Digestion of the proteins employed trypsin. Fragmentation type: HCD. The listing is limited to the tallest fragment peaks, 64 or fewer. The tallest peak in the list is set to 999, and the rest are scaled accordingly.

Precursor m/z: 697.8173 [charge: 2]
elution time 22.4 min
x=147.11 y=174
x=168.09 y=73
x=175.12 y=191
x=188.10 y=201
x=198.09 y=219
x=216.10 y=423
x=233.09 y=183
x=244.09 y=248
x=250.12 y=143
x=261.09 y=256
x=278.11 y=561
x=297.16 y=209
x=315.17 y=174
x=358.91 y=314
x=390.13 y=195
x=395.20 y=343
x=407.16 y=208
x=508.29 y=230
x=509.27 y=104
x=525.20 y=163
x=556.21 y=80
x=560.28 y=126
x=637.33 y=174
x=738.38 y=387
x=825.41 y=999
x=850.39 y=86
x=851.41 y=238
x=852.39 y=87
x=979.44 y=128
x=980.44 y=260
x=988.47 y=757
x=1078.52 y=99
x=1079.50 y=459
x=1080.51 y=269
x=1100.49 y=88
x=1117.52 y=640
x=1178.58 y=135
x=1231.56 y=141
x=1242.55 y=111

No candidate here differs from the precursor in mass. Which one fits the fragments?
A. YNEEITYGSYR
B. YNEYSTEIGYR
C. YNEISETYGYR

B, namely YNEYSTEIGYR.

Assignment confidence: near certain
Ions assigned: 825.41: y7, 988.47: y8, 1117.52: y9, 278.11: b2, 216.10: internal NE-CO, 738.38: y6, 395.20: y3, 261.09: b2-NH3, 244.09: internal NE, 508.29: y4, 407.16: b3, 390.13: b3-NH3, 175.12: y1, 637.33: y5, 250.12: a2, 1231.56: y10, 1100.49: y9-NH3